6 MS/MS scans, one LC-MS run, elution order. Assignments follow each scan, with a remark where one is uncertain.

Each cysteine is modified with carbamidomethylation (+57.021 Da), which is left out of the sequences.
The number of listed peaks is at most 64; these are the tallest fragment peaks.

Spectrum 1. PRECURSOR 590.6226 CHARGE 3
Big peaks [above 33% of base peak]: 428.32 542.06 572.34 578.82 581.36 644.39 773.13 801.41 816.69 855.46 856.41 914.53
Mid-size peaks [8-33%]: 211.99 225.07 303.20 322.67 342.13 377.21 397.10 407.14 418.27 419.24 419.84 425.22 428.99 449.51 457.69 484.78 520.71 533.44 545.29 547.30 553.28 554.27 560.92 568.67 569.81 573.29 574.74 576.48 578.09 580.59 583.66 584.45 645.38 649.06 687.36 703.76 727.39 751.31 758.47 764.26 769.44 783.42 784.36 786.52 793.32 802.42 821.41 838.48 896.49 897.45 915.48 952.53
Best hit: HSTVFDNLPNPEDRK as its M+1 isotope (confidence 0.70); or HSTVFDN(+0.98)LPNPEDRK (confidence 0.15); or another sequence or form (confidence 0.15)
The extra dalton could be deamidation or an isotope peak.
Fragment annotation (best match): 303.20 [y_2], 418.27 [y_3], 547.30 [y_4], 644.39 [y_5], 322.67 [y_5(2+)], 758.47 [y_6], 855.46 [y_7], 428.32 [y_7(2+)], 484.78 [y_8(2+)], 542.06 [y_9(2+)], 773.13 [y_13(2+)], 816.69 [y_14(2+)], 225.07 [b_2], 425.22 [b_4], 572.34 [b_5], 687.36 [b_6], 801.41 [b_7], 914.53 [b_8], 457.69 [b_8(2+)], 783.42 [b_7-H2O], 896.49 [b_8-H2O], 584.45 [precursor-H2O(3+)], 573.29 [b_5 isotope], 645.38 [y_5 isotope], 784.36 [b_7-H2O isotope], 802.42 [b_7 isotope], 856.41 [y_7 isotope], 897.45 [b_8-H2O isotope], 915.48 [b_8 isotope]

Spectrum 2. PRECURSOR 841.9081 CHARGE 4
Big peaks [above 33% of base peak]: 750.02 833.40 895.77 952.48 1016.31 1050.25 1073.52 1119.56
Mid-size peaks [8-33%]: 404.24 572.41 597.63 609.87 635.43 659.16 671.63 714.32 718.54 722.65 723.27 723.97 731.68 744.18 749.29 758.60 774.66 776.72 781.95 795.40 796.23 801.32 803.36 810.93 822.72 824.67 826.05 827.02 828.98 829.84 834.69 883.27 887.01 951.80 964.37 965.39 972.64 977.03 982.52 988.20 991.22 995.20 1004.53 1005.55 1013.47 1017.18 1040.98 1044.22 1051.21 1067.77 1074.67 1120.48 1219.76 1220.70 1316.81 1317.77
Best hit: CLVEKGDVAFVKDQTVIQNTDGNN(+0.98)NEAWAK (confidence 0.50); or CLVEKGDVAFVKDQTVIQNTDGNNN(+0.98)EAWAK (confidence 0.20); or CLVEKGDVAFVKDQTVIQNTDGN(+0.98)NNEAWAK (confidence 0.15)
Positional isomers that this scan does not fully resolve.
Fragment annotation (best match): 404.24 [y_3], 718.54 [y_6], 833.40 [y_7], 1004.53 [y_9], 1220.70 [y_11], 972.64 [b_9], 609.87 [b_11(2+)], 795.40 [b_14(2+)], 895.77 [b_16(2+)], 1016.31 [b_18(2+)], 1050.25 [b_28(3+)], 952.48 [y_17(2+) or b_17(2+)], 1073.52 [b_19(2+) or b_29(3+)], 1119.56 [y_10 or b_10], 1005.55 [y_9 isotope]

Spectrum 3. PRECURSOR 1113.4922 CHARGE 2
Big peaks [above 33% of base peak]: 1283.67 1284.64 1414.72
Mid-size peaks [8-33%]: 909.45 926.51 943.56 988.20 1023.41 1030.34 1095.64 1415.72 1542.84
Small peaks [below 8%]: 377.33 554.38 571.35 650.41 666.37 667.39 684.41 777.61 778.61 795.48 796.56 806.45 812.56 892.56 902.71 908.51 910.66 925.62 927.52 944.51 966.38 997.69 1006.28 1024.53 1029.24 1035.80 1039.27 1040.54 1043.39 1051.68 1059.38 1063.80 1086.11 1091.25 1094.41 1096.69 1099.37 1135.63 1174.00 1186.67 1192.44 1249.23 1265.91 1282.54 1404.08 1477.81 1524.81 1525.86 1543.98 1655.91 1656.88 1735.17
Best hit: NTQNLLQMPYGCGEQN(+0.98)MAR (confidence 0.65); or NTQNLLQMPYGCGEQ(+0.98)NMAR (confidence 0.30)
Positional isomers that this scan does not fully resolve.
Fragment annotation (best match): 377.33 [y_3], 806.45 [y_7], 966.38 [y_8], 1023.41 [y_9], 1283.67 [y_11], 1414.72 [y_12], 1542.84 [y_13], 1655.91 [y_14], 571.35 [b_5], 684.41 [b_6], 812.56 [b_7], 943.56 [b_8], 1040.54 [b_9], 1477.81 [b_13], 1524.81 [y_13-H2O], 1525.86 [y_13-NH3], 554.38 [b_5-NH3], 666.37 [b_6-H2O], 667.39 [b_6-NH3], 795.48 [b_7-NH3], 925.62 [b_8-H2O], 926.51 [b_8-NH3], 796.56 [b_7-NH3 isotope], 927.52 [b_8-NH3 isotope], 944.51 [b_8 isotope], 1024.53 [y_9 isotope], 1284.64 [y_11 isotope], 1415.72 [y_12 isotope], 1543.98 [y_13 isotope], 1656.88 [y_14 isotope]

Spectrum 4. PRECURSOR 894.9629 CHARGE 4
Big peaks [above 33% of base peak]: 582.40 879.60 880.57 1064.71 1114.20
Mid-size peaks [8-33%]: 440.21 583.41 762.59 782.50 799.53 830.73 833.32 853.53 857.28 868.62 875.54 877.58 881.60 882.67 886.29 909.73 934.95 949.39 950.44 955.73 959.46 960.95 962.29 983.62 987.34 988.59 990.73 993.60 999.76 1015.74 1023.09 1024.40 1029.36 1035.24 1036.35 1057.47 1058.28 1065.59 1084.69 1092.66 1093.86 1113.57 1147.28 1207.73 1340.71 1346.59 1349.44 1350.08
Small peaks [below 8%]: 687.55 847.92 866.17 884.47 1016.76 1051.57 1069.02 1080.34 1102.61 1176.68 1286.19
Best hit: HTFSGVASVESSSGEAFHVGKTPIVGQPSIPGGPVR as its M+1 isotope (confidence 0.80); or another sequence or form (confidence 0.20)
Fragment annotation: 582.40 [y_6], 782.50 [y_8], 879.60 [y_9], 1064.71 [y_11], 687.55 [y_14(2+)], 830.73 [y_17(2+)], 1147.28 [y_35(3+)], 1015.74 [b_10], 1102.61 [b_11], 909.73 [b_18(2+)], 1051.57 [b_21(2+)], 1349.44 [b_27(2+)], 583.41 [y_6 isotope], 880.57 [y_9 isotope], 1065.59 [y_11 isotope]

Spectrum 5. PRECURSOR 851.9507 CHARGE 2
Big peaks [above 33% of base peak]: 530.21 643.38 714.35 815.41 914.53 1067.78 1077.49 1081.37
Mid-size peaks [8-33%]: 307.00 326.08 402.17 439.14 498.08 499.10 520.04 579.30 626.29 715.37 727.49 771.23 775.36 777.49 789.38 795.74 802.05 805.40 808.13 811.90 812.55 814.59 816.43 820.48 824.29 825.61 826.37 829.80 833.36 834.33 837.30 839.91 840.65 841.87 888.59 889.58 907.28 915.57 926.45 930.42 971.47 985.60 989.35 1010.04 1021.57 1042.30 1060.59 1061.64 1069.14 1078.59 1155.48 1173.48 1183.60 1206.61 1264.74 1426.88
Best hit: YLGYEYVTALQNLR (confidence 0.99)
Theoretical neutral mass: 1701.8726 Da; Error: +8.3 ppm; Cleavage: one end was not made by the enzyme
Fragment annotation: 402.17 [y_3], 530.21 [y_4], 643.38 [y_5], 714.35 [y_6], 815.41 [y_7], 914.53 [y_8], 1077.49 [y_9], 1206.61 [y_10], 1426.88 [y_12], 626.29 [b_5], 789.38 [b_6], 888.59 [b_7], 989.35 [b_8], 1060.59 [b_9], 1173.48 [b_10], 771.23 [b_6-H2O], 971.47 [b_8-H2O], 1155.48 [b_10-H2O], 715.37 [y_6 isotope], 816.43 [y_7 isotope], 889.58 [b_7 isotope], 915.57 [y_8 isotope], 1061.64 [b_9 isotope], 1078.59 [y_9 isotope]

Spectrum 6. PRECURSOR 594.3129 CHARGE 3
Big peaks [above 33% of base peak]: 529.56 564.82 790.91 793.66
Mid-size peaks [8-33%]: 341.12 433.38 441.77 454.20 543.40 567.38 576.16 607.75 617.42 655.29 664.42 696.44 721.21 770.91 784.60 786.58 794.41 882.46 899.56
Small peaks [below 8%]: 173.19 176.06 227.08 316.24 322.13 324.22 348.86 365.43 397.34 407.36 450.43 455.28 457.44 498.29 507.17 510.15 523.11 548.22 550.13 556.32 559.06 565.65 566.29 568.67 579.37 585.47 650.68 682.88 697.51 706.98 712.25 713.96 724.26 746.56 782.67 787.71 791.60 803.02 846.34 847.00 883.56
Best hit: TVGGKEDVIWELLNHA (confidence 0.99)
Theoretical neutral mass: 1779.9155 Da; Error: +0.7 ppm; Cleavage: one end was not made by the enzyme
Fragment annotation: 227.08 [y_2], 341.12 [y_3], 454.20 [y_4], 567.38 [y_5], 696.44 [y_6], 882.46 [y_7], 498.29 [y_8(2+)], 790.91 [y_14(2+)], 786.58 [b_8], 899.56 [b_9], 450.43 [b_9(2+)], 543.40 [b_10(2+)], 607.75 [b_11(2+)], 664.42 [b_12(2+)], 721.21 [b_13(2+)], 564.82 [b_15(3+)], 324.22 [y_3-NH3], 655.29 [b_12-H2O(2+)], 173.19 [a_2], 455.28 [y_4 isotope], 697.51 [y_6 isotope], 787.71 [b_8 isotope], 883.56 [y_7 isotope]

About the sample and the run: Organism of origin: Grouper iridovirus. Three biological replicates of infected-cell supernatant were analysed; no uninfected control runs are included. Grouper kidney cells infected with GIV (MOI 0.1, 24 h); supernatant filtered through 0.1 µm, concentrated on 3 kDa centrifugal filters, trypsin digested; label-free LC-MS/MS on LTQ Orbitrap Velos. Sample conditions: strain: grouper kidney (GK) cell line; material: culture supernatant (secretome); treatment: Grouper iridovirus infection; dose: MOI 0.1; time: 24 hours post infection; extract: 0.1 µm filtered, 3 kDa concentrated supernatant proteins. The proteins were cleaved with trypsin. Mass spectrometer LTQ Orbitrap Velos, fragmentation CID. The fragment scans are low resolution (about ±0.5 m/z).